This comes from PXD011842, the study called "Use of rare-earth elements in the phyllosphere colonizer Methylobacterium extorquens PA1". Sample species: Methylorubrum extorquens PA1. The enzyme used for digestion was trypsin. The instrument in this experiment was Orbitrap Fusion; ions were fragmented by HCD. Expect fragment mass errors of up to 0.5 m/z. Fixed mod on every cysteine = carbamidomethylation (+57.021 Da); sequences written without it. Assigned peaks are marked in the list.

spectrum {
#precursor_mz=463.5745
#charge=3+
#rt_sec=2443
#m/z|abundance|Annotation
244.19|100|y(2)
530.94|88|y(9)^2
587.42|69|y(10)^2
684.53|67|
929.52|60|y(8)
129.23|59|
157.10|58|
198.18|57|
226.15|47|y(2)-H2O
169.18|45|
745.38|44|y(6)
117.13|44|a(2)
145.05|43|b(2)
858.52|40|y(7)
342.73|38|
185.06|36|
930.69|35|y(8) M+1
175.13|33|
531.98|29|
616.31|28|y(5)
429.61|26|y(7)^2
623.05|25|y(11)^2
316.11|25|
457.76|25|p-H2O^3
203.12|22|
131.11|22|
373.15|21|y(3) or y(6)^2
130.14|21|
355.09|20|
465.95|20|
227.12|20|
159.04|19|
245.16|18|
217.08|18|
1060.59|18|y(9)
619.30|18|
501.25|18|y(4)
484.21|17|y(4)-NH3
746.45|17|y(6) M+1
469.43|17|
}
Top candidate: GSALMALEDKEPK
Confidence in the match: 99%
Other contenders: n/a
Modifications: none
Calculated monoisotopic mass: 1387.7017 Da
Intensity explained: 54%
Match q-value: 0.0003
Protein: Elongation factor Tu (tuf, A0AAX3WDS1)
Protein positions: 173-185
Organism: Methylorubrum extorquens
Order not shown by the fragments: G1-S2, K10-E11, P12-K13